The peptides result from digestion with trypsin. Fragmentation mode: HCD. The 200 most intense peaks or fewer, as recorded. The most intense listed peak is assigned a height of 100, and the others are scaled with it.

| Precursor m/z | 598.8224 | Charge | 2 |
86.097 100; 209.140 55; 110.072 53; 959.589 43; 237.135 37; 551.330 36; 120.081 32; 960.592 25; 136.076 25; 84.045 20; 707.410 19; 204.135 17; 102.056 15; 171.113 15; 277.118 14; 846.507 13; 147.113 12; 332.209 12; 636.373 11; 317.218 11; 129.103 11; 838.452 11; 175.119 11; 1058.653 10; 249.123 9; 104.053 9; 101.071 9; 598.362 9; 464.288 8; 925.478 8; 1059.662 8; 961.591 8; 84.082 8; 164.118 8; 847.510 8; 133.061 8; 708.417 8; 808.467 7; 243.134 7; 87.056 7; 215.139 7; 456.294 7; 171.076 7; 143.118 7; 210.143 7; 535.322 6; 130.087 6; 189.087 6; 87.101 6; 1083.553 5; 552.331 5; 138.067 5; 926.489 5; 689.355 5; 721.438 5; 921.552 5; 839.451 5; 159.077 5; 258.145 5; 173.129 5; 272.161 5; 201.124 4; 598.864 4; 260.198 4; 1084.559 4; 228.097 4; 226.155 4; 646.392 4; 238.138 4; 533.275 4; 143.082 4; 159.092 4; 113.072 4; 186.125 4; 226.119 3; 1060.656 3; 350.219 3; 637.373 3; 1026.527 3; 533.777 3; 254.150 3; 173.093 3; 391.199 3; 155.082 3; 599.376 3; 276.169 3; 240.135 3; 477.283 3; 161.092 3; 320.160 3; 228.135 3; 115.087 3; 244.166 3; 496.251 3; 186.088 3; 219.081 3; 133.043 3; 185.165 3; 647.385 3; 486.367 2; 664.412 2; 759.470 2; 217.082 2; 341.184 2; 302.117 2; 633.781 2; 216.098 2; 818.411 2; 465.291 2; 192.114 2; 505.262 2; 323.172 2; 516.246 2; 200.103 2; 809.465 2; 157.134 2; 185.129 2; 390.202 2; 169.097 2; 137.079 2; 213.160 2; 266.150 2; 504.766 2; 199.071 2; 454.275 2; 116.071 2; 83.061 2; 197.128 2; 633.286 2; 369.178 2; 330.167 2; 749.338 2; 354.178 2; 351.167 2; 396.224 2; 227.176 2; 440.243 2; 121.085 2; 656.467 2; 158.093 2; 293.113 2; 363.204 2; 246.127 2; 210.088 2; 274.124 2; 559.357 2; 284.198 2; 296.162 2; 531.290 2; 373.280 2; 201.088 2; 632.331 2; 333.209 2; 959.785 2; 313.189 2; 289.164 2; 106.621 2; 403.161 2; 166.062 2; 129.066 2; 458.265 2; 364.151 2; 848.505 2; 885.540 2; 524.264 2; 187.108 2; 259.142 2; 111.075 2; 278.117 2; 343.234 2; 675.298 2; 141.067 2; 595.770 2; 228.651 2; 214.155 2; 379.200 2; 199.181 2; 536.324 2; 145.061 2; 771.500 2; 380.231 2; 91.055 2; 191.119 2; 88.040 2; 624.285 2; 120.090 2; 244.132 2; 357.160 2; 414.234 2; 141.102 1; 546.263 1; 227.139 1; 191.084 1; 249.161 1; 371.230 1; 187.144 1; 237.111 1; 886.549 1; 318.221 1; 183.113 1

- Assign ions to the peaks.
  147.113: y1 +K, 204.135: y2 +G, 317.218: y3 +L, 464.288: y4 +F, 535.322: y5 +A, 636.373: y6 +T, 707.410: y7 +A, 838.452: y8 +M, 925.478: y9 +S, 1026.527: y10 +T, 1083.553: y11 +G, 171.113: b2 +LG, 272.161: b3 +T, 129.103: y1-H2O, 130.087: y1-NH3, 186.125: y2-H2O, 187.108: y2-NH3, 504.766: y10-H2O++, 533.275: y11-H2O++, 254.150: b3-H2O, 341.184: b4-H2O, 143.118: a2, 244.166: a3, 320.160: int(TAF), 391.199: int(ATAF), 84.082: imm(K-NH3), 86.097: imm(L/I), 104.053: imm(M), 120.081: imm(F), 87.101: imm(L/I) isotope, 121.085: imm(F) isotope, 318.221: y3 isotope, 465.291: y4 isotope, 505.262: y10-H2O++ isotope, 533.777: y11-H2O++ isotope, 536.324: y5 isotope, 637.373: y6 isotope, 708.417: y7 isotope, 839.451: y8 isotope, 926.489: y9 isotope, 1084.559: y11 isotope

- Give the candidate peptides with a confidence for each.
    LGTSMATAFLGK (firm, 99%)
Probable second peptide in the scan: HVLSLSGLLTR (2+, m/z 598.36): 175.119: y1, 237.135: b2, 276.169: y2, 350.219: b3, 559.357: y5, 646.392: y6, 759.470: y7, 846.507: y8, 959.589: y9, 1058.653: y10